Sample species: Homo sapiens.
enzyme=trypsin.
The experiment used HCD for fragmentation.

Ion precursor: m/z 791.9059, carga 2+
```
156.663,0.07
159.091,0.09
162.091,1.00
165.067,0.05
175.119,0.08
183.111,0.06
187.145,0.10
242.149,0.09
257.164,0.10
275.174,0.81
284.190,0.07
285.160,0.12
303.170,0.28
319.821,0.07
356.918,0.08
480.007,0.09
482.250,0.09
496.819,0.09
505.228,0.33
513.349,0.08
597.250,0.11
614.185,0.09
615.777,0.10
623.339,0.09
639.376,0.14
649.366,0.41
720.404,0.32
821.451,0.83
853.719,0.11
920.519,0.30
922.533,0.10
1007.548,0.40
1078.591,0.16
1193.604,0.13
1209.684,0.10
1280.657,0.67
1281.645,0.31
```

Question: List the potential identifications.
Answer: (+42.01)-FLSDASVTAGGFQIK (99%)

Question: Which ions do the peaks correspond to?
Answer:
mz,ion
649.37,y6+
720.40,y7+ +A
821.45,y8+ +T
920.52,y9+ +V
1007.55,y10+ +S
1078.59,y11+ +A
1193.60,y12+ +D
1280.66,y13+ +S
303.17,b2+ +(+42.01)-FL
505.23,b4+ +SD
285.16,b2-H2O+
162.09,a1+
275.17,a2+
242.15,internal QI

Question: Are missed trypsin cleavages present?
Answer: None.

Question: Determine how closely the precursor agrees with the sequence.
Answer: The error is -4.2 ppm relative to the theoretical m/z of 791.9092.

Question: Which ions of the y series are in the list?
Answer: y6, y7, y8, y9, y10, y11, y12 and y13.